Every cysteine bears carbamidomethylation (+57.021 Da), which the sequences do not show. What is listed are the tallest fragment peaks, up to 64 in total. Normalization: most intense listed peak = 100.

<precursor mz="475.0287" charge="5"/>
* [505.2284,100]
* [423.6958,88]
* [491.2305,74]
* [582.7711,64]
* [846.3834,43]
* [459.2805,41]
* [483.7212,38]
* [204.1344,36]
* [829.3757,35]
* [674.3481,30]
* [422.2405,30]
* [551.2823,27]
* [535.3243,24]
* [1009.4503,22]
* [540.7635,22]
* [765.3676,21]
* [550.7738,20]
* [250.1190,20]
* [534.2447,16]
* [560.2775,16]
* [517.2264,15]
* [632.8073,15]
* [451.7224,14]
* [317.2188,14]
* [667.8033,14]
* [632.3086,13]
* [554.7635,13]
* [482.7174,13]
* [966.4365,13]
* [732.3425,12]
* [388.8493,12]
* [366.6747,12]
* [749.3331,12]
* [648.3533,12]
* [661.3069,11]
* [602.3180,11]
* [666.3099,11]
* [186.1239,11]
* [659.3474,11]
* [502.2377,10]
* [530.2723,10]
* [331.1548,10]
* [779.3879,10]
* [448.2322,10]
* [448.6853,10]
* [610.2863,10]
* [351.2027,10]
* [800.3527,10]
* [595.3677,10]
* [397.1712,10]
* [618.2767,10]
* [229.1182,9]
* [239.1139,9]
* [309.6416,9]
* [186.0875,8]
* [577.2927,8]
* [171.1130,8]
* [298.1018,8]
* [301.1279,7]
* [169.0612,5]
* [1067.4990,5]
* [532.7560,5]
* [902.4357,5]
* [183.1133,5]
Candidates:
* LDSHAHANYVVPTHYDSM[Oxidation]IGK 99%
Calculated mass: 2370.1063 Da
Explained intensity: 58%
Bonds covered: 14 of 20
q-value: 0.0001
Observed mass: 2370.107 Da
Order not shown by the fragments: L1-D2, S3-H6, S17-M18, G20-K21
Labelled peaks: y2 204.1344 | y3 317.2188 | y5 551.2823 | y6 666.3099 | y7 829.3757 | y8 966.4365 | y8++ 483.7212 | y9++ 534.2447 | y10++ 582.7711 | y10+++ 388.8493 | y11++ 632.3086 | b2 229.1182 | b6 661.3069 | b6++ 331.1548 | b7 732.3425 | b7++ 366.6747 | b8 846.3834 | b8++ 423.6958 | b9 1009.4503 | b9++ 505.2284 | b10++ 554.7635 | y2-H2O 186.1239 | y6-CH4SO 602.3180 | y8-CH4SO 902.4357 | y8-CH4SO++ 451.7224 | y10-CH4SO++ 550.7738 | internal-IG 171.1130 | internal-AN 186.0875 | internal-TH 239.1139 | internal-HY 301.1279 | y11++ isotope 632.8073

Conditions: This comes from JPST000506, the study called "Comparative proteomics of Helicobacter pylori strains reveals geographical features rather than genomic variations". Protein digestion was performed with trypsin.